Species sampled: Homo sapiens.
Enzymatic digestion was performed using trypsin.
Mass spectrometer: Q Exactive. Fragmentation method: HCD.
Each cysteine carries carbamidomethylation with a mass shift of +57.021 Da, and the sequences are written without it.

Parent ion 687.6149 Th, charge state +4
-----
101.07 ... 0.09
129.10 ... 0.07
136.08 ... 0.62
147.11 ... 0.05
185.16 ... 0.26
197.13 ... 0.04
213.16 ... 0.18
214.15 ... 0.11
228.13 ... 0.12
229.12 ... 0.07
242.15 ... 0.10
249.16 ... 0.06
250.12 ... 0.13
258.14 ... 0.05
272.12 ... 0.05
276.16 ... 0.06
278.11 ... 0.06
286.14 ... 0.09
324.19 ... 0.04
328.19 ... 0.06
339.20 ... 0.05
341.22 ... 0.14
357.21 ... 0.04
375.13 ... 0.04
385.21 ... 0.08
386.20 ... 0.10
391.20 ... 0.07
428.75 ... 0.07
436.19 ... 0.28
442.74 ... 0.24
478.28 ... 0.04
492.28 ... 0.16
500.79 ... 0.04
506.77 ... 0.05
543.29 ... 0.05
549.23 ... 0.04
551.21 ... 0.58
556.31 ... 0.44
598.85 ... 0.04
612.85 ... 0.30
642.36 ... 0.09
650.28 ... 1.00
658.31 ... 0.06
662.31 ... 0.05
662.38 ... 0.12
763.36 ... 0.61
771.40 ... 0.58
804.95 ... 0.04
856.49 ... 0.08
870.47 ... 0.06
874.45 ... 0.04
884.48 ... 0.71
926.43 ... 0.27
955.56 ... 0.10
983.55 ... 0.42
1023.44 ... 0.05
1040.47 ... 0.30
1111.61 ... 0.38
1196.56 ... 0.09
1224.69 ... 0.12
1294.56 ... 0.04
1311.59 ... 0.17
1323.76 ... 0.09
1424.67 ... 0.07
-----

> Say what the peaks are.
147.11 = y1, 276.16 = y2, 436.19 = y3, 551.21 = y4, 650.28 = y5, 763.36 = y6, 926.43 = y7, 1040.47 = y8, 1196.56 = y10, 1311.59 = y11, 1424.67 = y12, 543.29 = b5, 642.36 = b6, 771.40 = b7, 386.20 = b7^2, 884.48 = b8, 442.74 = b8^2, 983.55 = b9, 492.28 = b9^2, 1111.61 = b10, 556.31 = b10^2, 1224.69 = b11, 612.85 = b11^2, 1323.76 = b12, 662.38 = b12^2, 804.95 = b15^2, 129.10 = y1-18, 258.14 = y2-18, 1023.44 = y8-17, 1294.56 = y11-17, 856.49 = a8, 955.56 = a9, 185.16 = LV-28 internal, 213.16 = LV internal, 214.15 = QI-28 internal, 228.13 = VQ internal, 229.12 = EV internal, 242.15 = QI internal, 250.12 = NY-28 internal, 272.12 = DGV internal, 278.11 = NY internal, 286.14 = IDG internal, 328.19 = VID internal, 341.22 = LVQ internal, 375.13 = VDC internal, 385.21 = VIDG internal, 391.20 = NYL internal, 101.07 = imm Q, 136.08 = imm Y

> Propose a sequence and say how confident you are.
IGRSEVELVQIVIDGVNYLVDCEK (firm)

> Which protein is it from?
Creatine kinase S-type, mitochondrial (CKMT2, P17540), residues 376 to 399.

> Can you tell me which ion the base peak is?
For m/z 650.28, the assignment is y5: the last 5 residues (VDCEK), charge 1+.

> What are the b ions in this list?
b5, b6, b7, b8, b9, b10, b11, b12 and b15.